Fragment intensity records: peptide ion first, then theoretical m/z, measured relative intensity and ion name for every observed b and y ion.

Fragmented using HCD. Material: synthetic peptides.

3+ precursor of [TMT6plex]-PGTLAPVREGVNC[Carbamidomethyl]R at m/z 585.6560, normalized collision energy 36
175.119 [899] "y1"
335.150 [90] "y2"
384.244 [80] "b2"
445.717 [40] "y7^2"
449.193 [90] "y3"
485.292 [559] "b3"
511.321 [190] "b8^2"
543.777 [150] "y9^2"
548.261 [40] "y4"
575.843 [60] "b9^2"
598.376 [849] "b4"
604.353 [180] "b10^2"
605.282 [440] "y5"
635.838 [110] "y11^2"
653.888 [220] "b11^2"
669.413 [999] "b5"
686.362 [100] "y12^2"
710.909 [440] "b12^2"
714.872 [250] "y13^2"
734.325 [490] "y6"
790.924 [559] "b13^2"
865.534 [90] "b7"

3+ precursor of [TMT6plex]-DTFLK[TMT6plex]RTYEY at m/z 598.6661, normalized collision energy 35
182.081 [494] "y1"
311.124 [101] "y2"
345.197 [999] "b1"
446.245 [337] "b2"
532.331 [842] "b5^2"
544.801 [101] "y6^2"
593.313 [729] "b3"
601.343 [123] "y7^2"
674.877 [146] "y8^2"
706.397 [157] "b4"
725.401 [987] "y9^2"
731.336 [90] "y5"
806.959 [45] "b9^2"

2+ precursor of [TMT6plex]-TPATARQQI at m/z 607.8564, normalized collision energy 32
132.102 [20] "y1"
260.160 [40] "y2"
331.218 [999] "b1"
388.219 [20] "y3"
414.250 [170] "b6^2"
442.751 [40] "y8^2"
478.280 [90] "b7^2"
499.308 [80] "b3"
542.309 [190] "b8^2"
544.320 [20] "y4"
600.355 [150] "b4"
615.357 [20] "y5"
671.393 [110] "b5"
716.405 [40] "y6"
787.442 [30] "y7"
827.494 [30] "b6"
884.495 [909] "y8"

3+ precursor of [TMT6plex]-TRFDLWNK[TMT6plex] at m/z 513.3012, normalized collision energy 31
244.163 [40] "b2^2"
317.697 [20] "b3^2"
338.703 [30] "y3^2"
375.211 [999] "b4^2"
376.276 [130] "y1"
431.753 [60] "b5^2"
490.319 [280] "y2"
524.792 [60] "b6^2"
581.814 [40] "b7^2"
676.398 [150] "y3"
749.414 [30] "b4"
789.482 [320] "y4"
862.498 [20] "b5"

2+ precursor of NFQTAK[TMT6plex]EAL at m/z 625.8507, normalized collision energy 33
132.102 [100] "y1"
203.139 [70] "y2"
262.119 [370] "b2"
390.177 [360] "b3"
431.266 [20] "y6^2"
460.264 [30] "b6^2"
491.225 [90] "b4"
495.295 [70] "y7^2"
524.785 [30] "b7^2"
560.303 [80] "b8^2"
568.829 [40] "y8^2"
689.440 [390] "y4"
760.477 [589] "y5"
861.524 [999] "y6"
919.520 [40] "b6"
989.583 [490] "y7"

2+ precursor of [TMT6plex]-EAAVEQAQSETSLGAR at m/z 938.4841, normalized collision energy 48
175.119 [490] "y1"
246.156 [50] "y2"
303.178 [100] "y3"
359.213 [999] "b1"
416.262 [90] "y4"
430.250 [829] "b2"
501.287 [869] "b3"
503.294 [80] "y5"
600.355 [380] "b4"
604.341 [100] "y6"
729.398 [260] "b5"
733.384 [20] "y7"
820.416 [30] "y8"
857.457 [110] "b6"
928.494 [40] "b7"
948.474 [10] "y9"
1019.512 [20] "y10"
1056.552 [10] "b8"
1147.570 [10] "y11"

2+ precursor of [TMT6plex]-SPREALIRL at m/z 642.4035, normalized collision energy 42
288.203 [367] "y2"
317.202 [531] "b1"
442.264 [354] "b6^2"
484.306 [177] "y8^2"
498.806 [139] "b7^2"
576.856 [999] "b8^2"
585.408 [190] "y5"
699.399 [202] "b4"
714.451 [253] "y6"
770.436 [114] "b5"
883.520 [253] "b6"

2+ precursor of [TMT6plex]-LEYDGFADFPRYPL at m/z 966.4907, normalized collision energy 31
229.155 [100] "y2"
343.254 [170] "b1"
392.218 [30] "y3"
472.297 [220] "b2"
548.319 [20] "y4"
635.360 [60] "b3"
645.372 [140] "y5"
750.387 [509] "b4"
770.885 [260] "b11^2"
792.440 [999] "y6"
807.409 [50] "b5"
852.417 [110] "b12^2"
900.943 [20] "b13^2"
907.467 [30] "y7"
954.477 [90] "b6"
978.504 [40] "y8"
1025.514 [50] "b7"
1125.573 [20] "y9"
1140.541 [659] "b8"
1182.594 [340] "y10"
1287.609 [120] "b9"
1297.621 [50] "y11"
1460.684 [70] "y12"
1589.727 [60] "y13"

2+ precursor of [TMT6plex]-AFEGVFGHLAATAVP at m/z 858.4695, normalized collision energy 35
116.071 [20] "y1"
301.207 [20] "b1"
448.276 [10] "b2"
537.782 [999] "b8^2"
577.318 [30] "b3"
594.324 [629] "b9^2"
629.843 [719] "b10^2"
634.340 [40] "b4"
665.361 [300] "b11^2"
715.885 [60] "b12^2"
733.408 [130] "b5"
751.404 [80] "b13^2"
800.938 [10] "b14^2"
880.477 [100] "b6"
937.498 [350] "b7"
1074.557 [60] "b8"
1187.641 [20] "b9"

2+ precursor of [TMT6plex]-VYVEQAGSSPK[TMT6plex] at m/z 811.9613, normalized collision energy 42
329.239 [799] "b1"
376.276 [220] "y1"
473.328 [999] "y2"
492.302 [739] "b2"
560.361 [180] "y3"
591.370 [320] "b3"
647.393 [90] "y4"
704.414 [260] "y5"
720.413 [380] "b4"
775.451 [180] "y6"
848.472 [300] "b5"
903.510 [80] "y7"
919.509 [90] "b6"
976.530 [90] "b7"
1032.552 [80] "y8"
1063.562 [40] "b8"
1150.594 [50] "b9"
1294.684 [50] "y10"

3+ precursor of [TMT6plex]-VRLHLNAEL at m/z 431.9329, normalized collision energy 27
132.102 [230] "y1"
368.245 [50] "b4^2"
424.787 [60] "b5^2"
481.809 [490] "b6^2"
517.327 [669] "b7^2"
581.848 [999] "b8^2"

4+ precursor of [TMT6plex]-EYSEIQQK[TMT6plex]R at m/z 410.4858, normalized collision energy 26
175.119 [90] "y1"
330.721 [110] "y3^2"
394.751 [569] "y4^2"
451.293 [999] "y5^2"
515.814 [330] "y6^2"
522.276 [210] "b2"
559.330 [819] "y7^2"
609.308 [40] "b3"

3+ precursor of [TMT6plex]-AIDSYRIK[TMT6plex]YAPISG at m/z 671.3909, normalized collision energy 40
163.071 [240] "y2"
276.155 [40] "y3"
301.207 [500] "b1"
373.208 [200] "y4"
414.291 [200] "b2"
468.261 [140] "b6^2"
529.318 [999] "b3"
616.350 [360] "b4"
617.379 [190] "y9^2"
698.911 [60] "y10^2"
703.432 [110] "b8^2"
742.427 [450] "y11^2"
779.414 [110] "b5"
784.964 [120] "b9^2"
820.482 [160] "b10^2"
856.483 [70] "y13^2"
869.009 [60] "b11^2"
1048.599 [60] "b7"